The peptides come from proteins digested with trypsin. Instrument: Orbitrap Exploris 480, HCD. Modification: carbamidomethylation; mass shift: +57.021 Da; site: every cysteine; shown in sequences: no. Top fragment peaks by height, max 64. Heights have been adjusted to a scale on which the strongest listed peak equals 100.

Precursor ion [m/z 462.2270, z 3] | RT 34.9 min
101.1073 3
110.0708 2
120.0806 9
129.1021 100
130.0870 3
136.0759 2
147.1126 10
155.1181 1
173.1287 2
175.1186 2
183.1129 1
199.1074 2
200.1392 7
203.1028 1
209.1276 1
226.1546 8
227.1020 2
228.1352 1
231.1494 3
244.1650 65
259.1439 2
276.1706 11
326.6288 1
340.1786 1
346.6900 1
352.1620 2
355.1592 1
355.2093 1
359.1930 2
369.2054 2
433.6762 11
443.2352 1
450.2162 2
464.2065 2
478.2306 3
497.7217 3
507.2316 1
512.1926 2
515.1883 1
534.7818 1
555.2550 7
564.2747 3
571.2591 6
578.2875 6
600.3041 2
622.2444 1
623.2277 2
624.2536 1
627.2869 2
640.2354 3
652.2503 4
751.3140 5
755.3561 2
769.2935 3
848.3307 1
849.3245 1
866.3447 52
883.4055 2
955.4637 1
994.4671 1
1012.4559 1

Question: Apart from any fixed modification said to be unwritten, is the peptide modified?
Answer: The answer is no.

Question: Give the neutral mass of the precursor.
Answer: The m/z less the proton mass (1.00728), all multiplied by 3, is 1383.659 Da.

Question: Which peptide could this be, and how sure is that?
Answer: FKPEQCHVDPK
Estimated confidence: 0.99

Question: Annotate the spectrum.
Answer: 129.1021 y1-H2O | 244.1650 y2 | 276.1706 b2 | 147.1126 y1 | 120.0806 F immonium | 226.1546 y2-H2O | 555.2550 y9^2 | 571.2591 b9^2 | 578.2875 y5-NH3 | 751.3140 PEQCHV internal | 652.2503 PEQCH internal | 497.7217 y8-H2O^2 | 101.1073 K immonium | 130.0870 y1-NH3 | 512.1926 CHVD internal | 352.1620 HVD internal | 464.2065 b7^2 | 110.0708 H immonium | 883.4055 y7 | 259.1439 b2-NH3 | 755.3561 y6 | 359.1930 y3 | 515.1883 PEQC internal | 1012.4559 y8 | 355.2093 b3-H2O | 355.1592 PEQ internal